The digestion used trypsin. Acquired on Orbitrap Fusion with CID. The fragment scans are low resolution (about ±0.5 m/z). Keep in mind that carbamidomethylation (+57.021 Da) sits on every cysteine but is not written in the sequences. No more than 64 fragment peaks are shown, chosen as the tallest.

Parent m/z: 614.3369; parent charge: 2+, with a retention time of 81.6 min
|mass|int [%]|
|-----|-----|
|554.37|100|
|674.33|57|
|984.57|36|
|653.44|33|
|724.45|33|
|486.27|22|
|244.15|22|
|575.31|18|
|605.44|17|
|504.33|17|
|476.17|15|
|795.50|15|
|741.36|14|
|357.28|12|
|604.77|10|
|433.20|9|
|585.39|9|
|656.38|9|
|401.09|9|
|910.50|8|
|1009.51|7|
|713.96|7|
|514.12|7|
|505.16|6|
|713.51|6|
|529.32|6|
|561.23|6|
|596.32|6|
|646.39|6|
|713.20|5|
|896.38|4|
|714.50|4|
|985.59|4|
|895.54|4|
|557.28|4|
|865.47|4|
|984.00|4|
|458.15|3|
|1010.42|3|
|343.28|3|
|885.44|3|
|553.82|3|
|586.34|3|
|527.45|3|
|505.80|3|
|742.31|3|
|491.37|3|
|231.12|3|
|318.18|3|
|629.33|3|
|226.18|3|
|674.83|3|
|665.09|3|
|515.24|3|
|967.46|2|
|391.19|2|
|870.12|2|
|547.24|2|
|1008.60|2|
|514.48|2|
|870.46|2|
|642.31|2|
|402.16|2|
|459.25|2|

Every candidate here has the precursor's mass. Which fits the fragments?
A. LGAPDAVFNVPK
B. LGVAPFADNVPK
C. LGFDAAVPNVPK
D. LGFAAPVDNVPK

C, that is, LGFDAAVPNVPK. How many b and y ions does each candidate match? 6 for A, 7 for B, 15 for C and 9 for D.

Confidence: 0.99
Explained peaks: 244.15 y2+ | 343.28 y3+ | 554.37 y5+ | 653.44 y6+ | 724.45 y7+ | 795.50 y8+ | 910.50 y9+ | 529.32 y10++ | 318.18 b3+ | 433.20 b4+ | 504.33 b5+ | 575.31 b6+ | 674.33 b7+ | 885.44 b9+ | 984.57 b10+ | 226.18 y2-H2O+ | 486.27 b5-H2O+ | 557.28 b6-H2O+ | 656.38 b7-H2O+ | 967.46 b10-NH3+ | 476.17 a5+ | 646.39 a7+ | 605.44 parent-H2O++ | 505.16 b5+ M+1 | 985.59 b10+ M+1